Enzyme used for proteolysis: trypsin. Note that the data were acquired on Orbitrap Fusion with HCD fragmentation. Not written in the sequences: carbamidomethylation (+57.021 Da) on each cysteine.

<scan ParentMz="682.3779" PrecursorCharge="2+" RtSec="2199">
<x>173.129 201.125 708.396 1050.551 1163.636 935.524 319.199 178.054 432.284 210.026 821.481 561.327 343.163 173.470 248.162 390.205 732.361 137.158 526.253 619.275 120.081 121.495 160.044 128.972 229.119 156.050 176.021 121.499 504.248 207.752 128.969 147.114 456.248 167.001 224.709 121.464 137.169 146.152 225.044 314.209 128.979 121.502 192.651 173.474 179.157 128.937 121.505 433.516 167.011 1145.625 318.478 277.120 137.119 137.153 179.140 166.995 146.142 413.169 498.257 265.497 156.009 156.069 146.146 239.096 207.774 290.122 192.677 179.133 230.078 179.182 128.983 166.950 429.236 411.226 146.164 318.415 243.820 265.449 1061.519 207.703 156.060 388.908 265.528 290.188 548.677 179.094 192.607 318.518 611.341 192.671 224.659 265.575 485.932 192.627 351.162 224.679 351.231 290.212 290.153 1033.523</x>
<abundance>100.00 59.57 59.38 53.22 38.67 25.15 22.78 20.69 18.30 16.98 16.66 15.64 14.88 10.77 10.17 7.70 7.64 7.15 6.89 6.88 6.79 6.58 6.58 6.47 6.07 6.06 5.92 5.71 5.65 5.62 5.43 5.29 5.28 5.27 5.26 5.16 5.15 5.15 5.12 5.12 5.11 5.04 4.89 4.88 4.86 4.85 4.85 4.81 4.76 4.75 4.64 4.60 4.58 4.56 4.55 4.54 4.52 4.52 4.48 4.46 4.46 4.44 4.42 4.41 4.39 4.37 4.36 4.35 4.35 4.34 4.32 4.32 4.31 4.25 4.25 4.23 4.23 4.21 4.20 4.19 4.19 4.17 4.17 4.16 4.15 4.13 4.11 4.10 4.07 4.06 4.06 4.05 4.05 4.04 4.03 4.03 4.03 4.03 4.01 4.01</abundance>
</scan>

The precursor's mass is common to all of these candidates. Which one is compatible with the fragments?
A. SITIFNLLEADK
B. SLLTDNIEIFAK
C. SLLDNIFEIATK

Final answer: C, SLLDNIFEIATK.

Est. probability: 99%
Interpreted peaks: immonium F = 120.081; y1 = 147.114; a2 = 173.129; b2 = 201.125; LD internal = 229.119; DN internal = 230.078; y2 = 248.162; FE internal = 277.120; b3 = 314.209; y3 = 319.199; LDN internal = 343.163; IFE internal = 390.205; b4-18 = 411.226; b4 = 429.236; y4 = 432.284; LLDN internal = 456.248; NIFE internal = 504.248; b5-17 = 526.253; y5 = 561.327; y6 = 708.396; y7 = 821.481; y8 = 935.524; y9-17 = 1033.523; y9 = 1050.551; y10-18 = 1145.625; y10 = 1163.636